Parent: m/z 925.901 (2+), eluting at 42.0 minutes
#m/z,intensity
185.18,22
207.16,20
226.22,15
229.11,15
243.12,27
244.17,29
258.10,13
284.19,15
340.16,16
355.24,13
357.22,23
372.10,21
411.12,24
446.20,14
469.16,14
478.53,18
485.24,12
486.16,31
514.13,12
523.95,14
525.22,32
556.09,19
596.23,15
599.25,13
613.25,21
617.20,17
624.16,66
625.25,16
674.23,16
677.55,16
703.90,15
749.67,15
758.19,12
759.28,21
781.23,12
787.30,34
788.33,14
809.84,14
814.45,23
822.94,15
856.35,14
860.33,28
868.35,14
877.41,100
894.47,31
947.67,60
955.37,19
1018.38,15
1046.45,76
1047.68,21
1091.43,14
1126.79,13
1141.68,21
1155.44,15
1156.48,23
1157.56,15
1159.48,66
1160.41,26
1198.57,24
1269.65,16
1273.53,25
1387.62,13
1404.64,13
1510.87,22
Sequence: SWHNVYC(cam)VINNQEMG
Match probability: 99%
Elemental formula: C79H115N23O25S2; Backbone bonds with an ion: 9 of 14; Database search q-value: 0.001; Organism: Homo sapiens; Precursor neutral mass: 1849.787 Da; Termini: one end was not made by the enzyme; Stretches of unproven order: S1-H3, C7-V8, Q12-E13, M14-G15
Interpreted peaks:
mz,ion
1046.45,b8
1159.48,b9
624.16,b5
787.30,b6
525.22,b4
1160.41,b9 M+1
1273.53,b10
411.12,b3
759.28,a6
207.16,y2
625.25,b5 M+1
674.23,y6-H2O
596.23,a5
822.94,b13(2+)
1018.38,a8
446.20,y4-H2O
1387.62,b11

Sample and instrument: Species in the dataset: Homo sapiens and Human coronavirus OC43. Sample conditions: strain: HEK293; material: cells. Digested with trypsin. Spectra from Orbitrap Fusion Lumos, fragmentation method HCD. Expect fragment mass errors of up to 0.5 m/z.